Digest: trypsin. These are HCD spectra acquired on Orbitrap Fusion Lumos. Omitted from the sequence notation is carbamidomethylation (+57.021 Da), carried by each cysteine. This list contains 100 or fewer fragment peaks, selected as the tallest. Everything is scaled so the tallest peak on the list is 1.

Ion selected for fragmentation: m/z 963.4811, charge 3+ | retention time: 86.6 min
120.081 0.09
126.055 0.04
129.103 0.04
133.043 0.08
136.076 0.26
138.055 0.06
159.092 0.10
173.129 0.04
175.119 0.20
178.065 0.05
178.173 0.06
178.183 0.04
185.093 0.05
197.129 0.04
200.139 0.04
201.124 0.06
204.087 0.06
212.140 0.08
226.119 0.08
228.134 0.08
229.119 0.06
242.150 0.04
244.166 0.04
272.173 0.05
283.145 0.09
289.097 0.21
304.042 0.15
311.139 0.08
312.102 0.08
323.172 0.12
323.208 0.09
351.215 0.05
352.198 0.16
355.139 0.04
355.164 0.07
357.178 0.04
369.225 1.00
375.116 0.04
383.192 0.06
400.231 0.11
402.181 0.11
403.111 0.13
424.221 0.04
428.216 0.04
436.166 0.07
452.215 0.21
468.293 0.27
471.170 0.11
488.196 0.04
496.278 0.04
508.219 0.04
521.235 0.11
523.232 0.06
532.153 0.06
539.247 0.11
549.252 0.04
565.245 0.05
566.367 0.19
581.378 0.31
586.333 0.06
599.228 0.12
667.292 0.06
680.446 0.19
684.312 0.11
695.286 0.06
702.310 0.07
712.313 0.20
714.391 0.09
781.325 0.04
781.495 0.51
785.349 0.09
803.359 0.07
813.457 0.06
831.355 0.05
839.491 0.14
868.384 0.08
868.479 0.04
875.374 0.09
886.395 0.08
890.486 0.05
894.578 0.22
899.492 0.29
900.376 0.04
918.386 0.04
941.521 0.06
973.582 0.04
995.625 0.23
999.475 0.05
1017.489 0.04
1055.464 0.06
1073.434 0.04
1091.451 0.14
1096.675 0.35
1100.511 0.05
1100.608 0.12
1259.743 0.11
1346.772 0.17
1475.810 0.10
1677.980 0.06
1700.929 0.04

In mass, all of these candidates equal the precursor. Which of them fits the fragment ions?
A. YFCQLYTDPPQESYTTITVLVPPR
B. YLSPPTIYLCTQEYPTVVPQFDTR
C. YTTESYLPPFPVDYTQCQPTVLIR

Option: A; peptide: YFCQLYTDPPQESYTTITVLVPPR. How many b and y ions match? 21 for A, 1 for B and 1 for C.

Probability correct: 99%
Marked peaks:
- 120.081: Imm-F
- 133.043: Imm-C(cam)
- 136.076: Imm-Y
- 173.129: int. TV-28
- 175.119: y1
- 197.129: int. VP
- 201.124: int. TV
- 226.119: int. PQ
- 242.150: int. QL
- 272.173: y2
- 283.145: a2
- 289.097: int. CQ
- 311.139: b2
- 323.172: int. PPQ
- 351.215: y3-18
- 352.198: y3-17
- 355.164: int. PQE
- 369.225: y3
- 402.181: int. CQL
- 436.166: int. FCQ
- 452.215: int. PPQE
- 468.293: y4
- 471.170: b3
- 539.247: int. PPQES
- 549.252: int. FCQL
- 565.245: int. CQLY
- 581.378: y5
- 599.228: b4
- 680.446: y6
- 695.286: b5-17
- 702.310: int. PPQESY
- 712.313: b5
- 781.495: y7
- 875.374: b6
- 890.486: y16-18^2+
- 894.578: y8
- 899.492: y16^2+
- 995.625: y9
- 1073.434: b8-18
- 1091.451: b8
- 1096.675: y10
- 1259.743: y11
- 1346.772: y12
- 1475.810: y13
- 1700.929: y15